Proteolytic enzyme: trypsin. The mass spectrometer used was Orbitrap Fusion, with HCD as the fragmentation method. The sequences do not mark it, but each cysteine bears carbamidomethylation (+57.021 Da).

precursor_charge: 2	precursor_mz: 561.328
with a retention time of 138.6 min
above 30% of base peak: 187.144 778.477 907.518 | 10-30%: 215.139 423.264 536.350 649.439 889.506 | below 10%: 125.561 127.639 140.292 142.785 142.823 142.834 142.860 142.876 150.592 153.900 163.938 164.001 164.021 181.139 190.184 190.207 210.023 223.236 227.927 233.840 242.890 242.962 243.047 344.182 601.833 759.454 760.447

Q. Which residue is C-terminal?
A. Arginine, R.

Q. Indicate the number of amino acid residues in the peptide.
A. It contains 9 residues.

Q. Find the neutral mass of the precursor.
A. Evaluating 2 × (m/z − 1.00728) gives 1120.641 Da.

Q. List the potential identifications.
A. TLEEILLER(+6.02), almost certain, 99%

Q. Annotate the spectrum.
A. 181.14 -> y(1); 187.14 -> a(2); 215.14 -> b(2); 344.18 -> b(3); 423.26 -> y(3); 536.35 -> y(4); 649.44 -> y(5); 778.48 -> y(6); 889.51 -> y(7)-H2O; 907.52 -> y(7)